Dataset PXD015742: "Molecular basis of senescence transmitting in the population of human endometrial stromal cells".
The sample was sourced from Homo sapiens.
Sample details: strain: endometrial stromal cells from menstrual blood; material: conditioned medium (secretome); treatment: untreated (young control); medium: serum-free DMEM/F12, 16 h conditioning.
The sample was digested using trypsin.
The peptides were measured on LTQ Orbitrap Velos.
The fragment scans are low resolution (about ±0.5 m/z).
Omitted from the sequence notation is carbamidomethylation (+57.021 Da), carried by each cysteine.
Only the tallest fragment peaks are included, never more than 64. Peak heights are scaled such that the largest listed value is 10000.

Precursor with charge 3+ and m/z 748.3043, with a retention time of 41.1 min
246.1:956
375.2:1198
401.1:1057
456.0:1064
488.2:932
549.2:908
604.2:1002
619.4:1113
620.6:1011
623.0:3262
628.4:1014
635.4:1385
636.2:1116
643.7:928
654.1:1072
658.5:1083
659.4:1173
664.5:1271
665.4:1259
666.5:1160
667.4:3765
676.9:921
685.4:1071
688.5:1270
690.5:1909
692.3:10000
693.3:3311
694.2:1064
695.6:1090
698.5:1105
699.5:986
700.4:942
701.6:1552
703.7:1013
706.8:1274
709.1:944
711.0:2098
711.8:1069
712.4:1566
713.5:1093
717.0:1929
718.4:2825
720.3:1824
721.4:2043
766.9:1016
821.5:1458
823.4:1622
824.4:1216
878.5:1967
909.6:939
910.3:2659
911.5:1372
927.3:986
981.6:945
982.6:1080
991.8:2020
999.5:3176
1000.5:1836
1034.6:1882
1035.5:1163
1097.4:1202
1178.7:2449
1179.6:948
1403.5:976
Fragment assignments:
m/z 246.1: y2+
m/z 375.2: y3+
m/z 488.2: y4+
m/z 635.4: y5+
m/z 692.3: y6+
m/z 823.4: y7+
m/z 910.3: y8+
m/z 981.6: y9+
m/z 401.1: b4+
m/z 667.4: b12++
m/z 711.0: b13++
m/z 878.5: b16++
m/z 999.5: b18++
m/z 1097.4: b10-H2O+
m/z 549.2: b10-H2O++
m/z 623.0: b11-H2O++
m/z 693.3: y6+ 13C
m/z 911.5: y8+ 13C
Assignment: NQASCGSCYSFASMGM[Oxidation]LEAR
Estimated probability: 0.85
Other candidates: NQASCGSCYSFASM[Oxidation]GMLEAR (confidence 0.15)
Localization is not certain.
Mods: oxidation on M16 | Cleavages seen: 9 of 19 | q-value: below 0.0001 | From protein: Dipeptidyl peptidase 1 (CTSC, P53634) | Order not shown by the fragments: N1-S4, C5-F11, A19-R20